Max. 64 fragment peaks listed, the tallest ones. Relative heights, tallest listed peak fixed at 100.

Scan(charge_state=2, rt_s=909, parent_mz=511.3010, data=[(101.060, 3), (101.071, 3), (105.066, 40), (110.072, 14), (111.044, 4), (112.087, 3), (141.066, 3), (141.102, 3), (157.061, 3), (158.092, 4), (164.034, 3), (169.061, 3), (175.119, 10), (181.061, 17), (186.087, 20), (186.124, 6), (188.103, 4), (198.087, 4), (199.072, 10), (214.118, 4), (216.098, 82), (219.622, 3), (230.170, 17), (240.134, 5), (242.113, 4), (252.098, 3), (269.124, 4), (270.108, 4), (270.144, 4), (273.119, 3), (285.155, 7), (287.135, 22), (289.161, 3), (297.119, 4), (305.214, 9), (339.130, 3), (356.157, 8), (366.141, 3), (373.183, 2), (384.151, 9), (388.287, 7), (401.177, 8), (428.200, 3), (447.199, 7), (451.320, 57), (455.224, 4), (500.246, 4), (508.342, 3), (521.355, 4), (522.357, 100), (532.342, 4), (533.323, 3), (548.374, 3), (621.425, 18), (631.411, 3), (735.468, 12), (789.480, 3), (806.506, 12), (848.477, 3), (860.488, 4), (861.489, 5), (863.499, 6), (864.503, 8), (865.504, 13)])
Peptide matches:
1. SQANVAK(+304.21) (98%)
Elemental formula: C37[13C]7H77N11[15N]2O14
Monoisotopic mass: 1020.5888 Da
Mass error: -1.4 ppm
Bond coverage: 5 of 6
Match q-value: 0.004
Order not shown by the fragments: S1-Q2
Assignments: Q immonium at 101.07, AN-CO internal at 158.09, AN internal at 186.09, NV-CO internal at 186.12, a2 at 188.10, b2-H2O at 198.09, b2-NH3 at 199.07, NV internal at 214.12, b2 at 216.10, b3-H2O at 269.12, b3-NH3 at 270.11, ANV internal at 285.16, b3 at 287.14, tag ion at 305.21, a4 at 373.18, b4-NH3 at 384.15, b4 at 401.18, y1 at 451.32, b5 at 500.25, y2 at 522.36, y3 at 621.43, y4 at 735.47, y5-NH3 at 789.48, y5 at 806.51

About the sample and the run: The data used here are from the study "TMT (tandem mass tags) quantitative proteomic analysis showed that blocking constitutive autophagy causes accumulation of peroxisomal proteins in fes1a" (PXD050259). Species: Arabidopsis thaliana. The peptides result from digestion with trypsin. MS instrument: Q Exactive HF | fragmentation: HCD.